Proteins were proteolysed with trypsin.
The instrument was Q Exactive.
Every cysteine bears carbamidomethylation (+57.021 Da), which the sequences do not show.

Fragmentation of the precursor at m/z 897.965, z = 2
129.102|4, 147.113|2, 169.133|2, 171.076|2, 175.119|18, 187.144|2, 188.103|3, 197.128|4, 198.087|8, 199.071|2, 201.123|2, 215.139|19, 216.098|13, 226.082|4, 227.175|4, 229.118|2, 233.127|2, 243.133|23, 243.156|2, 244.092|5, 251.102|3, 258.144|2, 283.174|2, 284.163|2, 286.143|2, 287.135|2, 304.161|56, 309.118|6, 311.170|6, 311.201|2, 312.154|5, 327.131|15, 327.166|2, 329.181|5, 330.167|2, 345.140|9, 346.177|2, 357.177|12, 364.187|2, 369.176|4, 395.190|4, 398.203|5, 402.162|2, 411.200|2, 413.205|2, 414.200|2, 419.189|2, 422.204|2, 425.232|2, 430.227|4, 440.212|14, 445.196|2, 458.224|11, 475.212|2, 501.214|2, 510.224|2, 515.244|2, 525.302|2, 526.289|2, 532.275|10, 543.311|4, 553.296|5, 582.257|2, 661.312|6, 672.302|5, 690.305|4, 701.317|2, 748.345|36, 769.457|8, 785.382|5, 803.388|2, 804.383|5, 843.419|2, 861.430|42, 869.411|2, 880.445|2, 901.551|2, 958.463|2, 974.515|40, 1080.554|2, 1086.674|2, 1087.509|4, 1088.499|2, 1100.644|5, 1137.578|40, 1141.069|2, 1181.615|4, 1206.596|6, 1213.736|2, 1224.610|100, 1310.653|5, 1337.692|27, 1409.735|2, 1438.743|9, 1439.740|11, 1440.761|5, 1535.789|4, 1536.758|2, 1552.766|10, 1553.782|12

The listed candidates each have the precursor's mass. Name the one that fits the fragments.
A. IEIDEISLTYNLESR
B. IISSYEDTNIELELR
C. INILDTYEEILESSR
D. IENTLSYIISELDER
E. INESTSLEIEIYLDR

The answer is D. Per candidate, the matched b and y ions number 3 for A, 2 for B, 1 for C, 15 for D and 3 for E.

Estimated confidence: 90%
Interpreted peaks: [(1224.610, "y10"), (304.161, "y2"), (861.430, "y7"), (1137.578, "y9"), (974.515, "y8"), (748.345, "y6"), (1337.692, "y11"), (243.133, "b2"), (215.139, "a2"), (175.119, "y1"), (327.131, "int(ENT-18)"), (440.212, "b4-18"), (216.098, "int(NT)"), (357.177, "b3"), (458.224, "b4"), (1439.740, "y12 isotope"), (532.275, "y4"), (1438.743, "y12"), (345.140, "int(ENT)"), (198.087, "int(NT-18)"), (661.312, "y5"), (1206.596, "y10-18"), (329.181, "a3"), (553.296, "b5-18"), (244.092, "int(EN)"), (804.383, "b7-17"), (312.154, "int(ISE-18)"), (226.082, "int(EN-18)"), (227.175, "int(II)"), (430.227, "a4"), (188.103, "int(NT-28)"), (251.102, "int(SY)"), (419.189, "y3"), (364.187, "int(LSY)"), (201.123, "int(LS)"), (287.135, "y2-17"), (803.388, "b7-18"), (346.177, "int(LSY-18)"), (229.118, "int(LD)"), (402.162, "y3-17"), (515.244, "y4-17"), (330.167, "int(ISE)"), (843.419, "y7-18")]